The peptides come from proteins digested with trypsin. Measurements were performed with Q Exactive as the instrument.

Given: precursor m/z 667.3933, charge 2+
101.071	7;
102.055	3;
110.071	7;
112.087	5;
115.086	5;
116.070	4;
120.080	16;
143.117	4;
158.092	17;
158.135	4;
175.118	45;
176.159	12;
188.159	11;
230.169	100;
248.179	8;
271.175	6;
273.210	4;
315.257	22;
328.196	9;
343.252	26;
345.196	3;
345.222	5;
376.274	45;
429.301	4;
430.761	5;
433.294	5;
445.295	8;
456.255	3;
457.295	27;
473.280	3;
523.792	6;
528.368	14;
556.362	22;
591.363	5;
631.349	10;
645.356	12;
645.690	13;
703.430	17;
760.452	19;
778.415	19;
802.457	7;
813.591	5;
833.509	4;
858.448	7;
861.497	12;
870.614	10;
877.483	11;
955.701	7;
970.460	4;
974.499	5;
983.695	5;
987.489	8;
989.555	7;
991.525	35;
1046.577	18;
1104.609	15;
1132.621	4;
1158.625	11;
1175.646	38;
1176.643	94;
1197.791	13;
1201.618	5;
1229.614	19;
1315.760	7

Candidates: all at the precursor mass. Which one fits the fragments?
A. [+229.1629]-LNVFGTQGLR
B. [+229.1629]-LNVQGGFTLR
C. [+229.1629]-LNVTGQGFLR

Select A ([+229.1629]-LNVFGTQGLR). Count of matched b and y ions: 15 for A, 8 for B and 8 for C.

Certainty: firm
Fragment matches: 101.071 -> Q immonium | 112.087 -> R-NH3 immonium | 120.080 -> F immonium | 158.092 -> y1-NH3 | 175.118 -> y1 | 230.169 -> whole tag | 271.175 -> y2-NH3 | 315.257 -> a1 | 328.196 -> y3-NH3 | 343.252 -> b1 | 345.222 -> y3 | 429.301 -> a2 | 456.255 -> y4-NH3 | 457.295 -> b2 | 473.280 -> y4 | 528.368 -> a3 | 556.362 -> b3 | 631.349 -> y6 | 703.430 -> b4 | 760.452 -> b5 | 778.415 -> y7 | 833.509 -> a6 | 861.497 -> b6 | 877.483 -> y8 | 974.499 -> y9-NH3 | 989.555 -> b7 | 991.525 -> y9 | 1046.577 -> b8